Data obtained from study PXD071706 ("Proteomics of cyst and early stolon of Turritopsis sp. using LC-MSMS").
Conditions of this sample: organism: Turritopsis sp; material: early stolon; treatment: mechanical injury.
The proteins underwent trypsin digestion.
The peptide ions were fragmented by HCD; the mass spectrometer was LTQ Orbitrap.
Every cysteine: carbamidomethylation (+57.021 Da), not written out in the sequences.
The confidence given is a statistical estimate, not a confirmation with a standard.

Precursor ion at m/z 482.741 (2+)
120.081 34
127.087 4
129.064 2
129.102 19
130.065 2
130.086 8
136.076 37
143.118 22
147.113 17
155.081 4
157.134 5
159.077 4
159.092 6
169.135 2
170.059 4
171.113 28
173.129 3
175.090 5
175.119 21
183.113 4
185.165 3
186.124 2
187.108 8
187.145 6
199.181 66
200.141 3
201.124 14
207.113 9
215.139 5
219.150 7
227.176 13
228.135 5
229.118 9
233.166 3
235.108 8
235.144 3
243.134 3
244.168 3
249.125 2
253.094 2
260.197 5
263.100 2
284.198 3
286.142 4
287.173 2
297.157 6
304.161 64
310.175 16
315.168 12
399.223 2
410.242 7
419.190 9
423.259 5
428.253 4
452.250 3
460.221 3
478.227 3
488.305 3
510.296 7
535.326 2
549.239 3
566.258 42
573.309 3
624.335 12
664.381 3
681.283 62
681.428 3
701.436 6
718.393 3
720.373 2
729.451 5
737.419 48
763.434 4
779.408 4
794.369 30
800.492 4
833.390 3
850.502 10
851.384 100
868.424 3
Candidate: LGLDFDER
Match confidence: 0.99
Modifications: none
Molecular formula: C42H65N11O15
Calculated monoisotopic mass: 963.4662 Da
Cleavages seen: 7 of 7
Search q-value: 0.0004
Measured neutral mass: 963.467 Da
Assignments: Imm-F = 120.081; a2 = 143.118; b2 = 171.113; y1 = 175.119; internal-LD-CO = 201.124; internal-LD = 229.118; b3 = 284.198; internal-GLD = 286.142; y2 = 304.161; b4 = 399.223; y3 = 419.190; y4 = 566.258; y5 = 681.283; y6 = 794.369; y7-H2O = 833.390; y7 = 851.384